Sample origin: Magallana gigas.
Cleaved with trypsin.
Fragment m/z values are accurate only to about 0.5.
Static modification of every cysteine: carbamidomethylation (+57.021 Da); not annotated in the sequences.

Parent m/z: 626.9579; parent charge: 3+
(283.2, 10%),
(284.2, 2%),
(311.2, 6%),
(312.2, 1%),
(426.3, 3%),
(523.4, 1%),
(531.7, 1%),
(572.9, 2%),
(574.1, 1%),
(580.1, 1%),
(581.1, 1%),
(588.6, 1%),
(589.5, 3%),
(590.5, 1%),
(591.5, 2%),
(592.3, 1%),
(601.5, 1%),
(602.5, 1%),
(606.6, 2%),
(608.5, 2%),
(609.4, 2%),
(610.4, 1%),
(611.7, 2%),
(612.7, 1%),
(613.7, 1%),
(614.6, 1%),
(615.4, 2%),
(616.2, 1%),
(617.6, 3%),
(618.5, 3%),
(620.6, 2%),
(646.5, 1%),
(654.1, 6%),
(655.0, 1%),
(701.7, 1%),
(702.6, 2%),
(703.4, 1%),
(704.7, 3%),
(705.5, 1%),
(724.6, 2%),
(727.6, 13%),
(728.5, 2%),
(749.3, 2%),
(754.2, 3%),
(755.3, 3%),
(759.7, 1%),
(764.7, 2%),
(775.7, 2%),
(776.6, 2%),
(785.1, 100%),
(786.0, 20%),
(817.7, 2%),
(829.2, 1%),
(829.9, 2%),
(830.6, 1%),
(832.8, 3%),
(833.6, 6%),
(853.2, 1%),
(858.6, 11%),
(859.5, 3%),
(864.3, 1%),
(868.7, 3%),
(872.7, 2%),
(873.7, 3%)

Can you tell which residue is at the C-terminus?
K, that is, lysine.

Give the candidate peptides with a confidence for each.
{"YFDFEDDTLDMALRK": 0.99}

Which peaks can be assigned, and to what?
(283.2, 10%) a2 or y7+++,
(284.2, 2%) none,
(311.2, 6%) b2,
(312.2, 1%) none,
(426.3, 3%) b3,
(523.4, 1%) none,
(531.7, 1%) none,
(572.9, 2%) none,
(574.1, 1%) none,
(580.1, 1%) none,
(581.1, 1%) none,
(588.6, 1%) none,
(589.5, 3%) y10++,
(590.5, 1%) none,
(591.5, 2%) none,
(592.3, 1%) none,
(601.5, 1%) none,
(602.5, 1%) none,
(606.6, 2%) none,
(608.5, 2%) none,
(609.4, 2%) none,
(610.4, 1%) none,
(611.7, 2%) none,
(612.7, 1%) none,
(613.7, 1%) none,
(614.6, 1%) none,
(615.4, 2%) none,
(616.2, 1%) none,
(617.6, 3%) none,
(618.5, 3%) none,
(620.6, 2%) none,
(646.5, 1%) none,
(654.1, 6%) y11++,
(655.0, 1%) none,
(701.7, 1%) none,
(702.6, 2%) none,
(703.4, 1%) none,
(704.7, 3%) none,
(705.5, 1%) none,
(724.6, 2%) none,
(727.6, 13%) y12++,
(728.5, 2%) none,
(749.3, 2%) none,
(754.2, 3%) none,
(755.3, 3%) none,
(759.7, 1%) none,
(764.7, 2%) none,
(775.7, 2%) none,
(776.6, 2%) none,
(785.1, 100%) y13++,
(786.0, 20%) none,
(817.7, 2%) none,
(829.2, 1%) none,
(829.9, 2%) none,
(830.6, 1%) none,
(832.8, 3%) none,
(833.6, 6%) none,
(853.2, 1%) none,
(858.6, 11%) y14++,
(859.5, 3%) none,
(864.3, 1%) none,
(868.7, 3%) none,
(872.7, 2%) none,
(873.7, 3%) none

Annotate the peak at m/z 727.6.
m/z 727.6 is assigned as y12++, that is, the last 12 residues (FEDDTLDMALRK), charge 2+.

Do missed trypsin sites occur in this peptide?
After R14; 1 in total.

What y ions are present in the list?
y10, y11, y12, y13 and y14.